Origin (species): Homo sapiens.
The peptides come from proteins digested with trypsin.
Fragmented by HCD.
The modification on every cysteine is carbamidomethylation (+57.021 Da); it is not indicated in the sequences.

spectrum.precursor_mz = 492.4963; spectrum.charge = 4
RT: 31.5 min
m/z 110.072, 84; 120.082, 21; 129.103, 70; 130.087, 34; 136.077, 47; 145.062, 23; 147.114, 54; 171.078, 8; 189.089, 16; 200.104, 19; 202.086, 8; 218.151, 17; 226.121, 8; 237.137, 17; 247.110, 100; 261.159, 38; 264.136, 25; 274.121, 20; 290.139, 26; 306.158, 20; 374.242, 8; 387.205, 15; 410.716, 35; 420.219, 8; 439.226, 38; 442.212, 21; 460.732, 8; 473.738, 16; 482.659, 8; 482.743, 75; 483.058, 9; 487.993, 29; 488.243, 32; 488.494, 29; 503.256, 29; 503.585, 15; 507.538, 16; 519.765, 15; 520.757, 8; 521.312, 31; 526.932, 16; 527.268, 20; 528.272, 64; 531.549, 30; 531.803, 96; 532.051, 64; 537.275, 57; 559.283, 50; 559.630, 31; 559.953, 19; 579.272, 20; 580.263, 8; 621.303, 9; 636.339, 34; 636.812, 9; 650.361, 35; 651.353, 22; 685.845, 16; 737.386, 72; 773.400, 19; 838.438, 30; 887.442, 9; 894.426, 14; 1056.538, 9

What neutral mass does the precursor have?
The m/z less the proton mass (1.00728), all multiplied by 4, is 1965.956 Da.

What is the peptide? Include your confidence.
#1 QYPAHVSQ(deam)PANHVTSMAK: 0.95

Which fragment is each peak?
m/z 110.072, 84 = immonium H; 120.082, 21 = none; 129.103, 70 = y1-H2O; 130.087, 34 = y1-NH3; 136.077, 47 = immonium Y; 145.062, 23 = none; 147.114, 54 = y1; 171.078, 8 = int. TS-H2O; 189.089, 16 = int. TS; 200.104, 19 = none; 202.086, 8 = none; 218.151, 17 = y2; 226.121, 8 = none; 237.137, 17 = int. HV; 247.110, 100 = none; 261.159, 38 = none; 264.136, 25 = a2; 274.121, 20 = b2-H2O; 290.139, 26 = b5-H2O^2+; 306.158, 20 = int. PAH; 374.242, 8 = none; 387.205, 15 = y7^2+; 410.716, 35 = none; 420.219, 8 = none; 439.226, 38 = none; 442.212, 21 = b4-H2O; 460.732, 8 = none; 473.738, 16 = none; 482.659, 8 = none; 482.743, 75 = none; 483.058, 9 = none; 487.993, 29 = prec-H2O^4+; 488.243, 32 = prec-NH3^4+; 488.494, 29 = prec-NH3^4+ M+1; 503.256, 29 = y14^3+; 503.585, 15 = none; 507.538, 16 = none; 519.765, 15 = none; 520.757, 8 = none; 521.312, 31 = none; 526.932, 16 = y15^3+; 527.268, 20 = y15^3+ M+1; 528.272, 64 = y10^2+; 531.549, 30 = none; 531.803, 96 = none; 532.051, 64 = none; 537.275, 57 = y5; 559.283, 50 = y16^3+; 559.630, 31 = none; 559.953, 19 = none; 579.272, 20 = b5-H2O; 580.263, 8 = none; 621.303, 9 = int. PAHVSQ(deam); 636.339, 34 = y6; 636.812, 9 = none; 650.361, 35 = none; 651.353, 22 = none; 685.845, 16 = y13^2+; 737.386, 72 = none; 773.400, 19 = y7; 838.438, 30 = none; 887.442, 9 = y8; 894.426, 14 = none; 1056.538, 9 = none

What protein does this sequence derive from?
Zinc finger protein 280A (ZNF280A, P59817), residues 81 to 98.